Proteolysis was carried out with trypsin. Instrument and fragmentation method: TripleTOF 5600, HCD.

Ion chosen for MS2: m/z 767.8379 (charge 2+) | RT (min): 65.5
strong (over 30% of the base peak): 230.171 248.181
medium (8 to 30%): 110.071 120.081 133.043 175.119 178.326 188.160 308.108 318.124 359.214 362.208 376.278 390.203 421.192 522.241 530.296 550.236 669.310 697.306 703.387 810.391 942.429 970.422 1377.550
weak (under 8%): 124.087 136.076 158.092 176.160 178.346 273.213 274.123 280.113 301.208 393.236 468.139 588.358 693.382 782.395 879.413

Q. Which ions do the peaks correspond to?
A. 175.119 y1+; 390.203 b1+; 550.236 b2+; 697.306 b3+; 810.391 b4+; 970.422 b5+; 158.092 y1-NH3+; 318.124 y2-NH3+; 362.208 a1+; 522.241 a2+; 669.310 a3+; 782.395 a4+; 942.429 a5+; 421.192 int C[Carbamidomethyl]FL; 120.081 imm(F); 133.043 imm(C(cam)); 230.171 cleaved tag

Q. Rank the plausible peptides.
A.
1) [TMT6plex]-C[Carbamidomethyl]C[Carbamidomethyl]FLC[Carbamidomethyl]MVC[Carbamidomethyl]R (0.99)

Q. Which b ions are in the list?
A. b1, b2, b3, b4 and b5.